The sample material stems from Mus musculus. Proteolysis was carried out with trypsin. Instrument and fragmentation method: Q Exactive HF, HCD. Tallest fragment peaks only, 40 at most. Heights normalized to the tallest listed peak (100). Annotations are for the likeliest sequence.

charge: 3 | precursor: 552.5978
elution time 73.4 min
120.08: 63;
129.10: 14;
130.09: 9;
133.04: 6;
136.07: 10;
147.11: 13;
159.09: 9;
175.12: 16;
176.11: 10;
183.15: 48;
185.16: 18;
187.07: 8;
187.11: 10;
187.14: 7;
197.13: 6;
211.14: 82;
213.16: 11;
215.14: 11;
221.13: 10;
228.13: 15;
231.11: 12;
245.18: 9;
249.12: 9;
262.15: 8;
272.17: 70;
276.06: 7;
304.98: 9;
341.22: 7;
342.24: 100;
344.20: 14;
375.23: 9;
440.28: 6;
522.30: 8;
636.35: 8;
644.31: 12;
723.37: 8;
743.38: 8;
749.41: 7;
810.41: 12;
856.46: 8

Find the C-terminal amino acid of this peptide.
It is arginine (R).

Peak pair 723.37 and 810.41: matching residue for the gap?
Here the gap is 87.04, a match for serine (S) with its residue mass of 87.03.

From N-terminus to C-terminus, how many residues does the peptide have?
Residue count: 15.

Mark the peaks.
  120.08 Imm-F
  133.04 Imm-C(cam)
  175.12 y1
  228.13 b3
  262.15 y2
  341.22 b4
  375.23 y3
  440.28 b5
  522.30 y4
  636.35 y5
  723.37 y6
  810.41 y7

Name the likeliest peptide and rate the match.
GAVLVC[+57.0215]DMSSNFLSR
How sure: 0.99

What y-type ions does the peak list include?
y1, y2, y3, y4, y5, y6 and y7.

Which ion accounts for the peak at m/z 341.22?
You are looking at b4 at m/z 341.22, which corresponds to the first 4 residues (GAVL), charge 1+.